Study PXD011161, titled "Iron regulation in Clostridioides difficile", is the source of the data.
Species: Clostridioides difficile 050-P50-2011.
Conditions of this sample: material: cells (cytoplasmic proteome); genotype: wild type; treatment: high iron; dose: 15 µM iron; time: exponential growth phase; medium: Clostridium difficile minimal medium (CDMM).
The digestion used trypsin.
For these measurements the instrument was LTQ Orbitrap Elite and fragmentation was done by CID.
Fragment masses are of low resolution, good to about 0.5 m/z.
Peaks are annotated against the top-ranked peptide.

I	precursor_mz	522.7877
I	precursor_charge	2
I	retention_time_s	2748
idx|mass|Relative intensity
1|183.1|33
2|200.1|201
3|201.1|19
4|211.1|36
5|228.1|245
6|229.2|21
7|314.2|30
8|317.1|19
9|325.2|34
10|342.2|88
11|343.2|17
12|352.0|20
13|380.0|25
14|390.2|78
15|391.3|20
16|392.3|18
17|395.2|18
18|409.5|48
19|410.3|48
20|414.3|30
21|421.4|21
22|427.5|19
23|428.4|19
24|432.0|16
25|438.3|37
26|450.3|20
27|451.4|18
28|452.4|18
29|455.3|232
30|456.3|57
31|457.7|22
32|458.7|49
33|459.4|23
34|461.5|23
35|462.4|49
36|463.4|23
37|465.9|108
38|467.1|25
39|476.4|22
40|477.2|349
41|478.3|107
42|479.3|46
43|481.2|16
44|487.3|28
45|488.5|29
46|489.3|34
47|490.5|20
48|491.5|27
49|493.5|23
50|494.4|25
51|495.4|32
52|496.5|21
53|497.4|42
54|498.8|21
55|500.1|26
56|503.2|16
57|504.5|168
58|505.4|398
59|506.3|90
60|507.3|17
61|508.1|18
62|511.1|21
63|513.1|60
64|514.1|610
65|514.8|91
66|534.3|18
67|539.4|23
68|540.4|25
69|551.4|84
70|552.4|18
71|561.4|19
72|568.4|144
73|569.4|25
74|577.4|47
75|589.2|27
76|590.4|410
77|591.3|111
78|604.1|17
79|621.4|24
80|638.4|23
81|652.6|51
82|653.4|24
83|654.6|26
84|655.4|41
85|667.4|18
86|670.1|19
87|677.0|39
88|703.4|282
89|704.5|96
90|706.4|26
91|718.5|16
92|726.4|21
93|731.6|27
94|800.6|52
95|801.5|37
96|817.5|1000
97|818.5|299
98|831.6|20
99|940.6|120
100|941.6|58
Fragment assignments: {"y4": 390.2, "y5": 477.2, "y6": 590.4, "y7": 703.4, "y8": 817.5, "y9++": 465.9, "b2": 228.1, "b3": 342.2, "b4": 455.3, "b5": 568.4, "b6": 655.4, "b2-NH3": 211.1, "b3-NH3": 325.2, "b4-NH3": 438.3, "b5-NH3": 551.4, "b6-NH3": 638.4, "a2": 200.1, "a3": 314.2, "a5": 540.4, "precursor-H2O++": 514.1, "precursor-NH3++": 514.8, "y4 M+1": 391.3, "b4 M+1": 456.3, "y5 M+1": 478.3, "b5-NH3 M+1": 552.4, "b5 M+1": 569.4, "y6 M+1": 591.3, "y7 M+1": 704.5, "y8 M+1": 818.5}
Match: NLNLLSGGEK, very strong, 99%
Elemental formula: C44H77N13O16
Monoisotopic mass: 1043.5611 Da
Precursor mass error: -0.3 ppm
Intensity explained: 65%
Backbone bonds with an ion: 6 of 9
Protein match: Chromosome partition protein Smc (smc, A0AB74R098)
Location: 1081-1090
Taxon: Clostridioides difficile
Observed mass: 1043.561 Da